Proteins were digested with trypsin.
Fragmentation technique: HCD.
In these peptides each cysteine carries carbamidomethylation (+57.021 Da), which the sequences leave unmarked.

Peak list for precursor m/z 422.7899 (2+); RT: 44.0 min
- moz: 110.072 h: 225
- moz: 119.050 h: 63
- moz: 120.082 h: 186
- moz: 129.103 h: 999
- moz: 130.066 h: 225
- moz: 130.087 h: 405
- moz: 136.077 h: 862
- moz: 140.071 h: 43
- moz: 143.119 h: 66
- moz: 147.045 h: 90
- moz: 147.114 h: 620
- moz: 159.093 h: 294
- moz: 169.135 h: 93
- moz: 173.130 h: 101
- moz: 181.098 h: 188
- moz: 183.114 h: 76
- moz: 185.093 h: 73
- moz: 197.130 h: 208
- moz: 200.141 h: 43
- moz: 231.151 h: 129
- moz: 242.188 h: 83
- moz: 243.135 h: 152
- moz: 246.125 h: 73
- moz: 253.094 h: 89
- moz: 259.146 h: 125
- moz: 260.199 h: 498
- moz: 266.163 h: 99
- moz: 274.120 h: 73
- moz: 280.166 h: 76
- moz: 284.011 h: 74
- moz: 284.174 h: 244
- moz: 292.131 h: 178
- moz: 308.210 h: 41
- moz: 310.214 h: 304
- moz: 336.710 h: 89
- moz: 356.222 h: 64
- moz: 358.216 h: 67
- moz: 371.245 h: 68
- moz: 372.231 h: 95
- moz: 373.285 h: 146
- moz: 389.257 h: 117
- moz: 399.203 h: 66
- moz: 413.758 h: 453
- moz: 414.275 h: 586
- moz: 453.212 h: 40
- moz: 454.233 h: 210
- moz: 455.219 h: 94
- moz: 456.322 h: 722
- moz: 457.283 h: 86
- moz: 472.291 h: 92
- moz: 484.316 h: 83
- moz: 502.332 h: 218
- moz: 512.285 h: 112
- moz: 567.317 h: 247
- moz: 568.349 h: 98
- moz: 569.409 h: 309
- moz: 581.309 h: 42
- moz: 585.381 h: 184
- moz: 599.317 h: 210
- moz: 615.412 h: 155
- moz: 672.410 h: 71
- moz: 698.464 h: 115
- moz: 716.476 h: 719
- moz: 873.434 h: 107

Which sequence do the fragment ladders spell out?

At charge 2+, a precursor m/z of 422.7899 gives a neutral mass of 843.565 Da.

From a start of water plus a proton (19.018), the y ions read from the C-terminal end:
y1 147.114: +128.096 = K
y2 260.199: +113.085 = L/I
y4 456.322: +196.123 = a gap that fits P + V (order open)
y5 569.409: +113.087 = L/I
y6 716.476: +147.067 = F
Between the last y ion and the whole peptide (MH+): 128.10 = K

With a proton (1.007) as the starting point, the b ladder from the N-terminus reads:
b? 389.257: +388.250 = residues left unassigned
b? 585.381: +196.124 = a gap that fits P + V (order open)
b? 698.464: +113.083 = L/I
Going from the last b ion to the whole peptide (MH+ minus water): 128.10 = K

The steps fix KFL(196.124 Da)LK, where a mass stands for residues that they leave open. L = Leu or Ile.

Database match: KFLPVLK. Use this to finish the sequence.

PV weighs 196.121, for the gap of 196.124.
Whole peptide: calculated 843.558 Da, measured 843.565.

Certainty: near certain
Peak labels: {"120.082": "F immonium", "129.103": "y1-H2O", "130.087": "y1-NH3", "147.114": "y1", "242.188": "y2-H2O", "259.146": "b2-NH3", "260.199": "y2", "310.214": "internal LPV", "358.216": "internal FLP", "371.245": "b3-H2O", "372.231": "b3-NH3", "389.257": "b3", "414.275": "parent-NH3^2", "456.322": "y4", "457.283": "internal FLPV", "568.349": "b5-NH3", "569.409": "y5", "585.381": "b5", "698.464": "b6", "716.476": "y6"}